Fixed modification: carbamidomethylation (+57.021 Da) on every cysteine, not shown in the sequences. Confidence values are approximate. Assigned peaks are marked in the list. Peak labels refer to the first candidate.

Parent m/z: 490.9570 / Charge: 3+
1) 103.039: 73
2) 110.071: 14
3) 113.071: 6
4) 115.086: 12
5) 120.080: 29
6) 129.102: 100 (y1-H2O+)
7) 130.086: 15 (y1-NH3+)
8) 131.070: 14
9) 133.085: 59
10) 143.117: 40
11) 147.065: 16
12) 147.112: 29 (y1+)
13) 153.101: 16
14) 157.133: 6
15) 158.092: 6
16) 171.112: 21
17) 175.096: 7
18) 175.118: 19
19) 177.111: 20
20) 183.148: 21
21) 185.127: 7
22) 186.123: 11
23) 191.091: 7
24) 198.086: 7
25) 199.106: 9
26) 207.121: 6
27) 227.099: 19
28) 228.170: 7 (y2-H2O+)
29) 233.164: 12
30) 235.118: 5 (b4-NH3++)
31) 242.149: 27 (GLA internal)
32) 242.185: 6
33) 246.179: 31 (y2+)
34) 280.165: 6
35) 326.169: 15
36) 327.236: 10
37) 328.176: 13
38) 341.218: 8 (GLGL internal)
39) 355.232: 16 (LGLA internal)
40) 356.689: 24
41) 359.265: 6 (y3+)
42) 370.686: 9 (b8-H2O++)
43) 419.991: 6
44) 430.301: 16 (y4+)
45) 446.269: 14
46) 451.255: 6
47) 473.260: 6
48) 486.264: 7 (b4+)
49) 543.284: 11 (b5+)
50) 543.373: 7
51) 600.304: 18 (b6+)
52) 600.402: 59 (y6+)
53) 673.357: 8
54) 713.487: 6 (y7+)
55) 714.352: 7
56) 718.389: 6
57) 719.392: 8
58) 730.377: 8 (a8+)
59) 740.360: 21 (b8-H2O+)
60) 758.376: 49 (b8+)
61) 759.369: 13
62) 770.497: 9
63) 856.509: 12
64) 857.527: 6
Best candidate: SRELGGTGLGLAIVK 99%
Molecular formula: C64H115N19O20; Precursor error: -5.0 ppm; Matched intensity: 41%; Backbone bonds with an ion: 9 of 14; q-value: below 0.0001; Protein: histidine kinase (NITMOv2_0714, A0A0K2G890); Residues: 560-574

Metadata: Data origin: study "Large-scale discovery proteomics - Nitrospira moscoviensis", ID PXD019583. Material from Nitrospira moscoviensis was analysed. Conditions of this sample: run type: fraction series; strain: M-1; genome: NZ_CP011801.1; material: cells; medium: NOB mineral salts medium with nitrite; setting: membrane bioreactor, steady state; extract: soluble protein fraction, high pH reversed-phase fractionated; fraction: high pH fraction 6. Protein digestion was performed with trypsin. MS used: Q Exactive.